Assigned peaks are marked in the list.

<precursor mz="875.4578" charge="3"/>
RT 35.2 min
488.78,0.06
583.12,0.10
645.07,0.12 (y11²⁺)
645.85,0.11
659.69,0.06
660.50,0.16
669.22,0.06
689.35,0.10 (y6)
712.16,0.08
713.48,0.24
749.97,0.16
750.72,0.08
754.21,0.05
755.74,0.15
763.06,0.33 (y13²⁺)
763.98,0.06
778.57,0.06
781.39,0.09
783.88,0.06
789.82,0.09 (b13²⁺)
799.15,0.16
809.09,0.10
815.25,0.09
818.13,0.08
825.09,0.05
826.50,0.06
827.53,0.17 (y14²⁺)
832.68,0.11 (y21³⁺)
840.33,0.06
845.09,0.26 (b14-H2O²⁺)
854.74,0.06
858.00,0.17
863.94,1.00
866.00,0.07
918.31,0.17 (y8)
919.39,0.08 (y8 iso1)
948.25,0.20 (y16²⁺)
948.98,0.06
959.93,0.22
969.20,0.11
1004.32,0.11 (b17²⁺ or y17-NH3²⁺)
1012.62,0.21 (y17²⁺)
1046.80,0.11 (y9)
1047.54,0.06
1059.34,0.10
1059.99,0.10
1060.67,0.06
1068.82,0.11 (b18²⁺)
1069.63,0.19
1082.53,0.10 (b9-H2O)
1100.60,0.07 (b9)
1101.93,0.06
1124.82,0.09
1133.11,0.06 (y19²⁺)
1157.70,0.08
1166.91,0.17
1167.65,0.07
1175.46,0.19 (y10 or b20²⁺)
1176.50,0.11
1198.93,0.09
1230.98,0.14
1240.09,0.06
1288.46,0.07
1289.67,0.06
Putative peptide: ETEQLEIKEVHIEKNDAETLQK (0.99)
Modified residues: none | Molecular formula: C112H186N30O42 | Error: +6.7 ppm | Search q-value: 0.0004 | Observed mass: 2623.352 Da | Residues the ladder does not order: T2-E3, Q4-L5, I7-K8, V10-H11, I12-E13, N15-D16, A17-E18, T19-K22

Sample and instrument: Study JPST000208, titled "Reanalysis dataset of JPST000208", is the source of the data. Organism of origin: Homo sapiens. Sample details: material: cultured cells; health: colorectal cancer; mixed cell lines: SW480 (non-metastatic) and SW620 (metastatic). The protease here was trypsin. Note that the instrument was LTQ Orbitrap Velos. Fragments were measured at unit resolution, so match them within 0.5 m/z.